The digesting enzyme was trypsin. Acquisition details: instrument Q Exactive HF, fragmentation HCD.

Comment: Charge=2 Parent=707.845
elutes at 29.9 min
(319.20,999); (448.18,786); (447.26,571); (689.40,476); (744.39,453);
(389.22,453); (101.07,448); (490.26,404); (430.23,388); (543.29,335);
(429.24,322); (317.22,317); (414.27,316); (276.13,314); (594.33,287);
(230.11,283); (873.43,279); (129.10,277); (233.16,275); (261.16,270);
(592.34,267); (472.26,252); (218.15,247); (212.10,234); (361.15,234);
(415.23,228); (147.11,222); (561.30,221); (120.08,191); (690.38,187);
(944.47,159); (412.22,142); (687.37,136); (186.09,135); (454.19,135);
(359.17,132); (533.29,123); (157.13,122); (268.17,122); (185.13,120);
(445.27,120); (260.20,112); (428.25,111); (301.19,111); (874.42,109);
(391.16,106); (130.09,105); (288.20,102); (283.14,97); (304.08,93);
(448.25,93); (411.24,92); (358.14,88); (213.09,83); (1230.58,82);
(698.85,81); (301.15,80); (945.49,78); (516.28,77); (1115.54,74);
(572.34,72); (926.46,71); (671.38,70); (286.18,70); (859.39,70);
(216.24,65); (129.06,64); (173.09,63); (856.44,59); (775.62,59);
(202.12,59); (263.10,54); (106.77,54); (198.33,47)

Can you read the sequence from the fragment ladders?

Charge 2+ and m/z 707.845 put the neutral mass of the precursor at 1413.675 Da.

y ions, from the C-terminus, starting at water plus a proton (19.018):
y1 147.11: +128.09 = K
y2 260.20: +113.09 = L/I
y3 317.22: +57.02 = G
y4 414.27: +97.05 = P
y6 572.34: +158.07 = a gap that could be A + S, or G + T
y7 687.37: +115.03 = tentatively D
y8 744.39: +57.02 = G
y9 873.43: +129.04 = E
y10 944.47: +71.04 = A
y12 1115.54: +171.07 = a gap that could be G + N
y13 1230.58: +115.04 = D
Last y ion to whole peptide (MH+): 184.10 = a gap that could be A + L/I, or P + S

These steps get as far as <gap 184.10>D<gap 171.07>AEG<gap 115.03><gap 158.07>PGLK, leaving the gaps open. Each L may be isoleucine.

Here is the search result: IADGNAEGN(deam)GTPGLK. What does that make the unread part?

184.10: IA, 184.121 by calculation
171.07: GN, 171.064 by calculation
115.03: N(deam), 115.027 by calculation
158.07: GT, 158.069 by calculation
The peptide's calculated mass is 1413.674 Da.

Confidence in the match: 0.98
Assigned peaks: 129.10 -> y1-18 | 130.09 -> y1-17 | 147.11 -> y1 | 157.13 -> a2 | 185.13 -> b2 | 260.20 -> y2 | 317.22 -> y3 | 414.27 -> y4 | 454.19 -> b5-17 | 572.34 -> y6 | 687.37 -> y7 | 698.85 -> p-18^2 | 744.39 -> y8 | 873.43 -> y9 | 926.46 -> y10-18 | 944.47 -> y10 | 1115.54 -> y12 | 1230.58 -> y13